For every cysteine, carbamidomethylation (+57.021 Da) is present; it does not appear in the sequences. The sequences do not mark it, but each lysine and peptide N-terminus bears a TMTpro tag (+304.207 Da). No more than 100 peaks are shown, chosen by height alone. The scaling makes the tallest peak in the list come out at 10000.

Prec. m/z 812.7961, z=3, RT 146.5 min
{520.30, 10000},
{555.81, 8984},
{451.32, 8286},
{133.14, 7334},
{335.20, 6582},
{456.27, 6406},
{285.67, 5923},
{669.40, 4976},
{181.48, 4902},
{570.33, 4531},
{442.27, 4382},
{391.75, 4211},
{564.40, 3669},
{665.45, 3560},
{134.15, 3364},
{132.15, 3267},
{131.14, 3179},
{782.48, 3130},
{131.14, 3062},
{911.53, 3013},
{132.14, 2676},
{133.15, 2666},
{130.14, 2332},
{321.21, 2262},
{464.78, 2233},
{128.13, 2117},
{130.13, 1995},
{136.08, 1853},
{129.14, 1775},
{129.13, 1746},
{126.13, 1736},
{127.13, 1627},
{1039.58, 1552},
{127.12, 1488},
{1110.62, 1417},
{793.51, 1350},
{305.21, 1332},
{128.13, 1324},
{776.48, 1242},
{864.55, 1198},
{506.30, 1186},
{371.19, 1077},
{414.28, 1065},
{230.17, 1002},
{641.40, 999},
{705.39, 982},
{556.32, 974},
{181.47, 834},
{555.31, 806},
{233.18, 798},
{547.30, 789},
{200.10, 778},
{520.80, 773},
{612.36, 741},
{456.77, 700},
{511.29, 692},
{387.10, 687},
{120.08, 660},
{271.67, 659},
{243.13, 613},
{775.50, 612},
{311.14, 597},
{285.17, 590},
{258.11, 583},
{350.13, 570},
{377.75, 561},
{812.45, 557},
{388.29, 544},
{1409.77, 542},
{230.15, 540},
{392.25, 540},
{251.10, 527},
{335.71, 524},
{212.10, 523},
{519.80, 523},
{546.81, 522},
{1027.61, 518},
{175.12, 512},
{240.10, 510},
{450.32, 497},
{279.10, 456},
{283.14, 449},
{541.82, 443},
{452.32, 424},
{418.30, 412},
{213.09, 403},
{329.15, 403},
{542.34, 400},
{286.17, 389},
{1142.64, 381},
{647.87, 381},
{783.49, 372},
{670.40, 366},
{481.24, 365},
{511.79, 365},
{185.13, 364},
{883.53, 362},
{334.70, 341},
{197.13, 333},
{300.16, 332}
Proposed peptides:
* HQVLEQALADYAQTIK - very high
Chemical formula: C97[13C]14H180N24[15N]4O32
Theoretical neutral mass: 2435.3670 Da
Share of listed intensity explained: 86%
Cleavages seen: 15 of 15
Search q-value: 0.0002
Organism: Mus musculus
Fragment matches: 126.13 is reporter ion; 127.12 is reporter ion; 127.13 is reporter ion; 128.13 is reporter ion; 128.13 is reporter ion; 129.13 is reporter ion; 129.14 is reporter ion; 130.13 is reporter ion; 130.14 is reporter ion; 131.14 is reporter ion; 131.14 is reporter ion; 132.14 is reporter ion; 132.15 is reporter ion; 133.14 is reporter ion; 133.15 is reporter ion; 134.15 is reporter ion; 136.08 is immonium Y; 185.13 is internal-AL; 200.10 is internal-QA; 240.10 is internal-EQ-H2O; 243.13 is internal-LE; 251.10 is internal-DY-CO; 258.11 is internal-EQ; 279.10 is internal-DY; 285.67 is b2²⁺; 286.17 is b2²⁺ 13C; 300.16 is internal-LAD; 305.21 is intact tag; 311.14 is internal-EQA-H2O; 329.15 is internal-EQA; 335.20 is b3²⁺; 335.71 is b3²⁺ 13C; 350.13 is internal-ADY; 371.19 is internal-LEQ; 391.75 is b4²⁺; 392.25 is b4²⁺ 13C; 414.28 is a1; 442.27 is b1; 451.32 is y1; 452.32 is y1 13C; 456.27 is b5²⁺; 456.77 is b5²⁺ 13C; 511.29 is b6-H2O²⁺; 511.79 is b6-NH3²⁺; 520.30 is b6²⁺; 520.80 is b6²⁺ 13C; 542.34 is a2; 546.81 is b7-H2O²⁺; 547.30 is b7-NH3²⁺; 555.81 is b7²⁺; 556.32 is b7²⁺ 13C; 564.40 is y2; 570.33 is b2; 612.36 is b8²⁺; 641.40 is a3; 647.87 is b9²⁺; 665.45 is y3; 669.40 is b3; 670.40 is b3 13C; 705.39 is b10²⁺; 775.50 is y4-H2O; 776.48 is y4-NH3; 782.48 is b4; 783.49 is b4 13C; 793.51 is y4; 864.55 is y5; 883.53 is a5; 911.53 is b5; 1027.61 is y6; 1039.58 is b6; 1110.62 is b7; 1142.64 is y7; 1409.77 is b10

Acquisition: Organisms in this study: Homo sapiens and Mus musculus. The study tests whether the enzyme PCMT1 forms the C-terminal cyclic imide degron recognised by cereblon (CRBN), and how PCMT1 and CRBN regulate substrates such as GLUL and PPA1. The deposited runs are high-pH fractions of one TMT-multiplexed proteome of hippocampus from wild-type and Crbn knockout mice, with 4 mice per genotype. Recorded for this sample: run type: fraction series; material: hippocampus; tmt channels: wild type and Crbn knockout mice (4 each); fraction: 10. Enzyme: trypsin. Instrument used: Orbitrap Eclipse. Fragmentation used: HCD.